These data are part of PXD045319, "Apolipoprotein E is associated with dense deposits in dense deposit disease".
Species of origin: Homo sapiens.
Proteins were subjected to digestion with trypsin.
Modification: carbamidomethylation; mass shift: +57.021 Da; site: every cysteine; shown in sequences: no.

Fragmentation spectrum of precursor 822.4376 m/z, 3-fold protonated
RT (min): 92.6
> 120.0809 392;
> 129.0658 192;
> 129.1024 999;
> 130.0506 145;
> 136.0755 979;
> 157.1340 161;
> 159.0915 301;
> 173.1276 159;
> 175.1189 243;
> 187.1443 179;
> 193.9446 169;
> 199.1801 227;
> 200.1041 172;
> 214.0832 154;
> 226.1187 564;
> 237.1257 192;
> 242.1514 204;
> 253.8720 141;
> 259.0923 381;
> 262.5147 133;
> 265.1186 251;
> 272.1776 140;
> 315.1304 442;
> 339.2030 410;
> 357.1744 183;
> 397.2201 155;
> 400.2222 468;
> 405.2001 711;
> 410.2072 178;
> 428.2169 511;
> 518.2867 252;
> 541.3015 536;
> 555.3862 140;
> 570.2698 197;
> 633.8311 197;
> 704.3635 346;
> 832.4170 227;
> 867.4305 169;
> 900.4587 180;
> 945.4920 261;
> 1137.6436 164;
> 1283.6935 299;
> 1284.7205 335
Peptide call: AGADIIITYYTPQLLQWLKEE
Assignment confidence: 0.99
Alternative assignments: none
Calculated mass: 2464.2890 Da; Mass error: +0.8 ppm; Matched intensity: 64%; Bonds covered: 11 of 20; Precursor neutral mass: 2464.291 Da
Assignments: 129.0658 b2, 130.0506 y1-H2O, 136.0755 immonium Y, 159.0915 immonium W, 200.1041 b3, 226.1187 int(PQ), 237.1257 int(TY-CO), 242.1514 int(QL), 259.0923 y2-H2O, 265.1186 int(TY), 315.1304 b4, 339.2030 int(PQL), 400.2222 a5, 405.2001 y3, 410.2072 b5-H2O, 428.2169 b5, 518.2867 y4, 541.3015 b6, 633.8311 y10-NH3^2+, 704.3635 y5, 832.4170 y6, 945.4920 y7, 1283.6935 y10